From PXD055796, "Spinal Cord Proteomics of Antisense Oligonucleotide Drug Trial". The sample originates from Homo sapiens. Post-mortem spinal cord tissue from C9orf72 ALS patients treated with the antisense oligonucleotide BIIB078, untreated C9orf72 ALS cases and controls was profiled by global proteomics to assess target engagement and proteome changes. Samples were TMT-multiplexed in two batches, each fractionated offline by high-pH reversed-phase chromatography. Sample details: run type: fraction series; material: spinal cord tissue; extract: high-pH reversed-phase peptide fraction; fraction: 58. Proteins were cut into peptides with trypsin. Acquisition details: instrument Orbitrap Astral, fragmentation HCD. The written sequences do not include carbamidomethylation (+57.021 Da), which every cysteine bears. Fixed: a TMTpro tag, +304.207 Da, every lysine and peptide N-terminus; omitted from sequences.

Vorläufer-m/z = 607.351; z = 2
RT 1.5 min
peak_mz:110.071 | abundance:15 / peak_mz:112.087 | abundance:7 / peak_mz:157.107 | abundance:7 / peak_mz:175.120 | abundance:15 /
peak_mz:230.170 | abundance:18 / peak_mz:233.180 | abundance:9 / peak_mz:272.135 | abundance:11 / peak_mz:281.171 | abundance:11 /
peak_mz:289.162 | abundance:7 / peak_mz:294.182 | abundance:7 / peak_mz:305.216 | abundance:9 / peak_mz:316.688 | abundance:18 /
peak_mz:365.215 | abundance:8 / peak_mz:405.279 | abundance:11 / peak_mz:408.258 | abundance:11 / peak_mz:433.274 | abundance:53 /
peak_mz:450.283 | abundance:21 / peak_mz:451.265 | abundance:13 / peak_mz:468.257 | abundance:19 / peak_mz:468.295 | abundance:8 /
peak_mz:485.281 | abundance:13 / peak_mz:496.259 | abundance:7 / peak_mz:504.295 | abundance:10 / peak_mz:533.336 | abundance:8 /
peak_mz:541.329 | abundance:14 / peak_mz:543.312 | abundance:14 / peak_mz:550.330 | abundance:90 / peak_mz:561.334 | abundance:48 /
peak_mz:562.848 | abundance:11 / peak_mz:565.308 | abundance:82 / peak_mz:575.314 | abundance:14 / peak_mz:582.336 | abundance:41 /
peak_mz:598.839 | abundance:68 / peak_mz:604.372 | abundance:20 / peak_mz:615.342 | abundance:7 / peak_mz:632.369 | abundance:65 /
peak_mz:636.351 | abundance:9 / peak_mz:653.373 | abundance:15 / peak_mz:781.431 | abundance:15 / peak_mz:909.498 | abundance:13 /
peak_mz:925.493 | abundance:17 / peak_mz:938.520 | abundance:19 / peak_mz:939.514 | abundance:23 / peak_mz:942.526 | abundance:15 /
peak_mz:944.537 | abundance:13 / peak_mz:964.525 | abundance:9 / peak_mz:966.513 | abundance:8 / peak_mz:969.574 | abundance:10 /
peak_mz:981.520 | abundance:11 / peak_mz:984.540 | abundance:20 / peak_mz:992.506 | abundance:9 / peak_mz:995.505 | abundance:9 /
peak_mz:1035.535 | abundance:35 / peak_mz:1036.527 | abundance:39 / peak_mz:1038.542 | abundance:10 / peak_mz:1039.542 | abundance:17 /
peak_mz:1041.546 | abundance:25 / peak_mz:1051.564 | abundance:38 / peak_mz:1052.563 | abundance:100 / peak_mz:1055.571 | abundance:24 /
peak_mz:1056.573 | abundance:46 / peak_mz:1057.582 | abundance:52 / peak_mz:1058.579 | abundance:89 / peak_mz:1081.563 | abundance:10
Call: QQAPPVRN
Certainty: secure
Mods: only the fixed ones | Calculated monoisotopic mass: 1212.6900 Da | Cleavages seen: 6 of 7 | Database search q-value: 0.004 | Protein: Dihydropyrimidinase-related protein 2 (DPYSL2, Q16555)
Identified fragments:
peak_mz:110.071 | abundance:15 | ann:? / peak_mz:112.087 | abundance:7 | ann:imm(R-NH3) / peak_mz:157.107 | abundance:7 | ann:? / peak_mz:175.120 | abundance:15 | ann:? /
peak_mz:230.170 | abundance:18 | ann:? / peak_mz:233.180 | abundance:9 | ann:? / peak_mz:272.135 | abundance:11 | ann:y2-NH3+ / peak_mz:281.171 | abundance:11 | ann:? /
peak_mz:289.162 | abundance:7 | ann:y2+ / peak_mz:294.182 | abundance:7 | ann:PPV internal / peak_mz:305.216 | abundance:9 | ann:cleaved tag / peak_mz:316.688 | abundance:18 | ann:? /
peak_mz:365.215 | abundance:8 | ann:? / peak_mz:405.279 | abundance:11 | ann:a1+ / peak_mz:408.258 | abundance:11 | ann:? / peak_mz:433.274 | abundance:53 | ann:b1+ /
peak_mz:450.283 | abundance:21 | ann:PPVR internal / peak_mz:451.265 | abundance:13 | ann:? / peak_mz:468.257 | abundance:19 | ann:y4-NH3+ / peak_mz:468.295 | abundance:8 | ann:? /
peak_mz:485.281 | abundance:13 | ann:y4+ / peak_mz:496.259 | abundance:7 | ann:? / peak_mz:504.295 | abundance:10 | ann:? / peak_mz:533.336 | abundance:8 | ann:a2+ /
peak_mz:541.329 | abundance:14 | ann:b7++ / peak_mz:543.312 | abundance:14 | ann:? / peak_mz:550.330 | abundance:90 | ann:? / peak_mz:561.334 | abundance:48 | ann:b2+ /
peak_mz:562.848 | abundance:11 | ann:? / peak_mz:565.308 | abundance:82 | ann:y5-NH3+ / peak_mz:575.314 | abundance:14 | ann:? / peak_mz:582.336 | abundance:41 | ann:y5+ /
peak_mz:598.839 | abundance:68 | ann:parent-NH3++ / peak_mz:604.372 | abundance:20 | ann:a3+ / peak_mz:615.342 | abundance:7 | ann:b3-NH3+ / peak_mz:632.369 | abundance:65 | ann:b3+ /
peak_mz:636.351 | abundance:9 | ann:y6-NH3+ / peak_mz:653.373 | abundance:15 | ann:y6+ / peak_mz:781.431 | abundance:15 | ann:y7+ / peak_mz:909.498 | abundance:13 | ann:? /
peak_mz:925.493 | abundance:17 | ann:? / peak_mz:938.520 | abundance:19 | ann:? / peak_mz:939.514 | abundance:23 | ann:? / peak_mz:942.526 | abundance:15 | ann:? /
peak_mz:944.537 | abundance:13 | ann:? / peak_mz:964.525 | abundance:9 | ann:? / peak_mz:966.513 | abundance:8 | ann:? / peak_mz:969.574 | abundance:10 | ann:? /
peak_mz:981.520 | abundance:11 | ann:? / peak_mz:984.540 | abundance:20 | ann:? / peak_mz:992.506 | abundance:9 | ann:? / peak_mz:995.505 | abundance:9 | ann:? /
peak_mz:1035.535 | abundance:35 | ann:? / peak_mz:1036.527 | abundance:39 | ann:? / peak_mz:1038.542 | abundance:10 | ann:? / peak_mz:1039.542 | abundance:17 | ann:? /
peak_mz:1041.546 | abundance:25 | ann:? / peak_mz:1051.564 | abundance:38 | ann:? / peak_mz:1052.563 | abundance:100 | ann:? / peak_mz:1055.571 | abundance:24 | ann:? /
peak_mz:1056.573 | abundance:46 | ann:? / peak_mz:1057.582 | abundance:52 | ann:? / peak_mz:1058.579 | abundance:89 | ann:? / peak_mz:1081.563 | abundance:10 | ann:?